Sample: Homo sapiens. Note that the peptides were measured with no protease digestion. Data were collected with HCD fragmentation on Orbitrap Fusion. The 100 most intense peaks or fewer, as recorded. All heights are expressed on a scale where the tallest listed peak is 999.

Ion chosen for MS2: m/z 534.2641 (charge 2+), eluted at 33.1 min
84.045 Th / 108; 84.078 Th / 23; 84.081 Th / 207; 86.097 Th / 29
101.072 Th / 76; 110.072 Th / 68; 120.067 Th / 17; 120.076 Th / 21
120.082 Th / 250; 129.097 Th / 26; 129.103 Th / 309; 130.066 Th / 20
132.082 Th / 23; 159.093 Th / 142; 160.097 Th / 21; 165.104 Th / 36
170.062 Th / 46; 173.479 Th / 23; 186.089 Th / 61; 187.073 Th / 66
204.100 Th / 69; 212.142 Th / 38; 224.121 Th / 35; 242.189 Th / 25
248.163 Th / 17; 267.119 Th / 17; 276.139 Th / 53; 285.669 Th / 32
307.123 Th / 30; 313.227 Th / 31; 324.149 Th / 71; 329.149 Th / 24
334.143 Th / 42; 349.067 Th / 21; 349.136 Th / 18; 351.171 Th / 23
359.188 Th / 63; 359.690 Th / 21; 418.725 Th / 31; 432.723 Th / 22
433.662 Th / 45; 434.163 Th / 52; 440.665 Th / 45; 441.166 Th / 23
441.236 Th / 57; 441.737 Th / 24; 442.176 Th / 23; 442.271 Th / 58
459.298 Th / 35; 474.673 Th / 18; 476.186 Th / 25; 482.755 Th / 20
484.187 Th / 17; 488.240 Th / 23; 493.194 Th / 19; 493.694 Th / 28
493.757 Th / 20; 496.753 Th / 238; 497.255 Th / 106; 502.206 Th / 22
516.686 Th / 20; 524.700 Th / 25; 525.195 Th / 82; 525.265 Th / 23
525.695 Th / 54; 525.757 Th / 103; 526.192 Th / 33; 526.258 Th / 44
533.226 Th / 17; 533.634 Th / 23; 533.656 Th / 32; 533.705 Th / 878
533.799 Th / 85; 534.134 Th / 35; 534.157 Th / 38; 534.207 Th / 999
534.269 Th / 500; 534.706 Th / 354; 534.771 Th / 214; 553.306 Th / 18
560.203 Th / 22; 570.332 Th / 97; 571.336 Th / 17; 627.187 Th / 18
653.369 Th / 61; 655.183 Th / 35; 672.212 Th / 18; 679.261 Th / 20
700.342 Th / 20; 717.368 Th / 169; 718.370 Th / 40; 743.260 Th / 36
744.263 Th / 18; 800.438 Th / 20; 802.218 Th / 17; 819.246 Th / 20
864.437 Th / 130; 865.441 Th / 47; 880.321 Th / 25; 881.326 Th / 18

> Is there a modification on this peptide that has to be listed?
Yes. The peptide carries the following: oxidation on M6.

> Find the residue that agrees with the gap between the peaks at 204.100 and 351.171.
Gap of 147.071 observed, consistent with residue mass 147.068 for phenylalanine (F).

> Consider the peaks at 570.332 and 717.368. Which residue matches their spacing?
Between the peaks lies a gap of 147.036, matching methionine (M) with oxidation, for which the residue mass is 147.035.

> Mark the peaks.
y2 +QG (204.10), y3 +F (351.17), b2 +KL (242.19), b3 +A (313.23), b4 +E (442.27), b5 +Q (570.33), b5++ (285.67), b6 +M[+15.9949] (717.37), b6++ (359.19), b7 +F (864.44), b7++ (432.72), b8++ +Q (496.75), y2-H2O (186.09), y2-NH3 (187.07), y3-NH3 (334.14), b5-NH3 (553.31), b6-CH4SO (653.37), b6-NH3 (700.34), b7-CH4SO (800.44), b8-NH3++ (488.24), prec-H2O++ (525.27), prec-NH3++ (525.76), prec++ (534.27), int(AEQ) (329.15), int(AEQM[+15.9949]) (476.19), immonium E-H2O (84.05), immonium K-NH3 (84.08), immonium L/I (86.10), immonium Q (101.07), immonium F (120.08), b6++ 13C (359.69), b8++ 13C (497.26), prec-NH3++ 13C (526.26), prec++ 13C (534.77), b5 13C (571.34), b6 13C (718.37), b7 13C (865.44)

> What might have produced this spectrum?
  KLAEQM[+15.9949]FQG [99%]

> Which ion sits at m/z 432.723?
The ion at m/z 432.723 is b7++, corresponding to the first 7 residues (KLAEQMF), charge 2+.

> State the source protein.
Signal peptidase complex subunit 1 (SPCS1, Q9Y6A9), residues 85 to 93.

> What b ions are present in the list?
b2, b3, b4, b5, b6, b7 and b8.

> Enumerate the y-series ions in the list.
y2 and y3.